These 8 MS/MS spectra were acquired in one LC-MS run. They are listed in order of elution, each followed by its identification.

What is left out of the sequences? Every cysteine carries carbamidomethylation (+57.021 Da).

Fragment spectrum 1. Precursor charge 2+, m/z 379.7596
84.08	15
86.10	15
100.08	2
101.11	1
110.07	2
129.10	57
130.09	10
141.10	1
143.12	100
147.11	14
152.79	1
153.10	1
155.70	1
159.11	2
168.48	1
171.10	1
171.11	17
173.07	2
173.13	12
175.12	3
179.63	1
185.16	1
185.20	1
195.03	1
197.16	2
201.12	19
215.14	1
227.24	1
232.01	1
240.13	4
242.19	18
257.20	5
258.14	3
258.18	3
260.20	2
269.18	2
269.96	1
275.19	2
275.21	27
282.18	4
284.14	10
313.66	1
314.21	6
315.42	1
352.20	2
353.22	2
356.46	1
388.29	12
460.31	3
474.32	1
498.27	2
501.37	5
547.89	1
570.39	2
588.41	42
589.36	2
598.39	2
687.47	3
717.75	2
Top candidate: AVSLIKK
Reliability: 85%
Other contenders: AVSILKK (10%)
Chemical formula: C35H67N9O9
Precursor error: -2.0 ppm
Precursor neutral mass: 757.505 Da
Residues whose order the peaks leave open: none
What each peak is, taking the likeliest candidate: 147.11 (y(1)), 275.21 (y(2)), 388.29 (y(3)), 501.37 (y(4)), 588.41 (y(5)), 687.47 (y(6)), 171.11 (b(2)), 258.14 (b(3)), 129.10 (y(1)-H2O), 130.09 (y(1)-NH3), 257.20 (y(2)-H2O), 258.18 (y(2)-NH3), 570.39 (y(5)-H2O), 153.10 (b(2)-H2O), 240.13 (b(3)-H2O), 353.22 (b(4)-H2O), 143.12 (a(2)), 173.13 (internal SL-CO), 201.12 (internal SL), 242.19 (internal IK), 314.21 (internal SLI), 84.08 (imm. K-NH3), 86.10 (imm. L/I), 101.11 (imm. K)

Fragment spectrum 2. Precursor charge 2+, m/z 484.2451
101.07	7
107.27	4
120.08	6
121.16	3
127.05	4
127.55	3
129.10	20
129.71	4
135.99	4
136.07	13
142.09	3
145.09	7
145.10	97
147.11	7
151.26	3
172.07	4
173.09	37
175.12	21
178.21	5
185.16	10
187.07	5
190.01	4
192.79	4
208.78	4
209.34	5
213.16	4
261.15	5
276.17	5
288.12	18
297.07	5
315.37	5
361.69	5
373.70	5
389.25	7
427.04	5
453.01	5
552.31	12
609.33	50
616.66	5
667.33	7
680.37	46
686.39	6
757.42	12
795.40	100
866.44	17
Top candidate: TADAGYLTR
Reliability: 99%
Chemical formula: C41H66N12O15
Precursor error: -1.5 ppm
From protein: DNA-directed RNA polymerase subunit beta' (rpoC, A5FIJ4)
Species: Flavobacterium johnsoniae
Precursor neutral mass: 966.476 Da
Residues whose order the peaks leave open: none
What each peak is: 175.12 (y(1)), 276.17 (y(2)), 389.25 (y(3)), 552.31 (y(4)), 609.33 (y(5)), 680.37 (y(6)), 795.40 (y(7)), 866.44 (y(8)), 173.09 (b(2)), 288.12 (b(3)), 145.10 (a(2)), 187.07 (internal AD), 136.07 (imm. Y)

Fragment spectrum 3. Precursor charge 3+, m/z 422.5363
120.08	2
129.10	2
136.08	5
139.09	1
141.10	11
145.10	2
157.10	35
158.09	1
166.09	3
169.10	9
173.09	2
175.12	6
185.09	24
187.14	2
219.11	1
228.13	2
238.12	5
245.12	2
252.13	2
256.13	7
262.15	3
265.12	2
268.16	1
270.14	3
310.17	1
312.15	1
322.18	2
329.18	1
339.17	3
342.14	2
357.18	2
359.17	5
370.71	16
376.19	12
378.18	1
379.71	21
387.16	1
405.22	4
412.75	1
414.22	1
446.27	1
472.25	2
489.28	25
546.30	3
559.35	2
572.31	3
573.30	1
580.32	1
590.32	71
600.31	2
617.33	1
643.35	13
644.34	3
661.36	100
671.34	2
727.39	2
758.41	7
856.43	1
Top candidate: VM[Oxidation]YEFYNRK
Reliability: 90%
Chemical formula: C58H84N14O16S
Precursor error: -3.1 ppm
From protein: SusC-like TonB-dependent receptor (Fjoh_4814, A5FAF5)
Species: Flavobacterium johnsoniae
Precursor neutral mass: 1264.587 Da
Residues whose order the peaks leave open: V1-Y3, Y6-K9
What each peak is: 580.32 (y(4)), 727.39 (y(5)), 856.43 (y(6)), 129.10 (y(1)-H2O), 219.11 (a(2)), 120.08 (imm. F), 136.08 (imm. Y)

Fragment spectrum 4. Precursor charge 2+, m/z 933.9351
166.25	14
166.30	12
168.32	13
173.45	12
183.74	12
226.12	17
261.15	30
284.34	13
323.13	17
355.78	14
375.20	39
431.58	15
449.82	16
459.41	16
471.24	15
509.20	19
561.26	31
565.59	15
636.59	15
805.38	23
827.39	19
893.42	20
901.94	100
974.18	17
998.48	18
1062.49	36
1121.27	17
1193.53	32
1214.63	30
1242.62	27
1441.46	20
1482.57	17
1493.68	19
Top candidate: VDENRTM[Oxidation]TVMLGENNK
Reliability: 90%
Chemical formula: C74H127N23O29S2
Precursor error: -2.9 ppm
From protein: Biopolymer transporter ExbD (Fjoh_0491, A5FMP2)
Species: Flavobacterium johnsoniae
Precursor neutral mass: 1865.856 Da
Residues whose order the peaks leave open: V1-V9, G12-E13, N15-K16
What each peak is: 261.15 (y(2)), 375.20 (y(3)), 561.26 (y(5)), 805.38 (y(7)), 1062.49 (b(9)), 1193.53 (b(10)), 901.94 (parent-CH4SO 2+)

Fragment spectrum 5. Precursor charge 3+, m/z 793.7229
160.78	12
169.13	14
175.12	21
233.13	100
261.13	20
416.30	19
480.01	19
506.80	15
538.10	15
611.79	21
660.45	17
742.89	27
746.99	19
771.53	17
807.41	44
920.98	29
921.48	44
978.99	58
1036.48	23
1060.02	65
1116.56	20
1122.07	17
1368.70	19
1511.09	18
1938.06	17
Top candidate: M[Oxidation]LYDNIENGTPIDREADIKR
Reliability: 90%
Chemical formula: C100H163N29O36S
Precursor error: -2.8 ppm
From protein: FAD dependent oxidoreductase (Fjoh_1858, A5FIT3)
Species: Flavobacterium johnsoniae
Precursor neutral mass: 2378.147 Da
Residues whose order the peaks leave open: Y3-D4, N5-I6, N8-D17, I18-K19
What each peak is: 175.12 (y(1)), 416.30 (y(3)), 742.89 (y(13) 2+), 807.41 (y(14) 2+), 920.98 (y(16) 2+), 1060.02 (y(18) 2+), 1116.56 (y(19) 2+), 261.13 (b(2)), 233.13 (a(2)), 921.48 (y(16) 2+ M+1)

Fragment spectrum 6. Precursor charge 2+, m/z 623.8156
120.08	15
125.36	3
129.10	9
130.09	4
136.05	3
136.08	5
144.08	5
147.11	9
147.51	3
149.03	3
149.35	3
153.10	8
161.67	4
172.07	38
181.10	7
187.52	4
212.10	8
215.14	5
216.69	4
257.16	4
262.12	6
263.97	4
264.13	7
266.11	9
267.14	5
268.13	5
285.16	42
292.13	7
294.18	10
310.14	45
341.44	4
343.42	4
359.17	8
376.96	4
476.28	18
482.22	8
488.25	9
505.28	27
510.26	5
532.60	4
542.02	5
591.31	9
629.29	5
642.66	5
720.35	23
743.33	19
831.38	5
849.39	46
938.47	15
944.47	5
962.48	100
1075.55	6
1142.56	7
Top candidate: NGILEEDSITR
Reliability: 99%
Chemical formula: C51H87N15O21
Precursor error: -2.8 ppm
From protein: Candidate beta-D-/alpha-L glycosyltransferase Glycosyltransferase family 2 (Fjoh_0318, A5FN69)
Species: Flavobacterium johnsoniae
Precursor neutral mass: 1245.617 Da
Residues whose order the peaks leave open: N1-G2, S8-R11
What each peak is: 476.28 (y(4)), 591.31 (y(5)), 720.35 (y(6)), 849.39 (y(7)), 962.48 (y(8)), 1075.55 (y(9)), 172.07 (b(2)), 285.16 (b(3)), 831.38 (y(7)-H2O), 944.47 (y(8)-H2O), 267.14 (b(3)-H2O), 268.13 (b(3)-NH3), 510.26 (b(5)-NH3), 144.08 (a(2)), 257.16 (a(3)), 215.14 (internal IT)

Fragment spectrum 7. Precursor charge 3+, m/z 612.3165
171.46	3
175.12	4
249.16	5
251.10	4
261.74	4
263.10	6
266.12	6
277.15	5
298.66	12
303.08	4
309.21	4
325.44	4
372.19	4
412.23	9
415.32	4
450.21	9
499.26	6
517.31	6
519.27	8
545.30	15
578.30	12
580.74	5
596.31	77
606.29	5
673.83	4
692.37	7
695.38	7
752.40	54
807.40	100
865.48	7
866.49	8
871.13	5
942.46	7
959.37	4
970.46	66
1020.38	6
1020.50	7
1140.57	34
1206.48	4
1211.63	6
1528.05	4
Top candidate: SRTSIFDYIGVPSHQK
Reliability: 99%
Chemical formula: C82H127N23O25
Precursor error: -5.3 ppm
From protein: Candidate alpha-glycosidase Glycoside hydrolase family 13 (Fjoh_2593, A5FGP4)
Species: Flavobacterium johnsoniae
Precursor neutral mass: 1833.928 Da
Residues whose order the peaks leave open: S1-I5, H14-K16
What each peak is: 412.23 (y(3)), 499.26 (y(4)), 596.31 (y(5)), 298.66 (y(5) 2+), 695.38 (y(6)), 752.40 (y(7)), 865.48 (y(8)), 545.30 (b(5)), 692.37 (b(6)), 807.40 (b(7)), 970.46 (b(8)), 1140.57 (b(10)), 578.30 (y(5)-H2O), 517.31 (a(5)), 942.46 (a(8)), 249.16 (internal YI-CO), 263.10 (internal FD), 266.12 (internal HQ), 277.15 (internal YI), 450.21 (internal PSHQ), 866.49 (y(8) M+1)

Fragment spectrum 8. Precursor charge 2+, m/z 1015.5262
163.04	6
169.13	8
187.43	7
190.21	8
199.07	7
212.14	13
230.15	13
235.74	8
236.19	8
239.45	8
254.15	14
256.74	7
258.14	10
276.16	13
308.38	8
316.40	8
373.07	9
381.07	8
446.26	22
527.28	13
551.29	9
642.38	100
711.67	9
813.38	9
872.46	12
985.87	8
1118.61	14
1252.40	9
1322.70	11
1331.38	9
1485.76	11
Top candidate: VSTKEYGFFESIPVGLEK
Reliability: 90%
Chemical formula: C95H144N20O29
Precursor error: -1.5 ppm
From protein: Zinc metalloprotease (Fjoh_1159, A5FKS9)
Species: Flavobacterium johnsoniae
Precursor neutral mass: 2029.038 Da
Residues whose order the peaks leave open: V1-E5, G7-F8, F9-I12, P13-V14, G15-L16, E17-K18
What each peak is: 276.16 (y(2)), 446.26 (y(4)), 642.38 (y(6)), 1118.61 (y(10)), 1322.70 (y(12)), 1485.76 (y(13)), 258.14 (y(2)-H2O), 527.28 (b(5)-H2O), 212.14 (internal TK-H2O), 230.15 (internal TK), 254.15 (internal PVG)

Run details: Sample: Flavobacterium johnsoniae UW101. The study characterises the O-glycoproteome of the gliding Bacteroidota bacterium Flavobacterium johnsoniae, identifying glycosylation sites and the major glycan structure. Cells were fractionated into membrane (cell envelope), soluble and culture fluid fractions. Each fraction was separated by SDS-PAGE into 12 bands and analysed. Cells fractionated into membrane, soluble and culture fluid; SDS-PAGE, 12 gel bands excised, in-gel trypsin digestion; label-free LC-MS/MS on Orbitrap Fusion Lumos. Sample details: strain: UW101; extract: SDS-PAGE gel bands, trypsin digest. Protease for the digest: trypsin. Run on Orbitrap Fusion Lumos.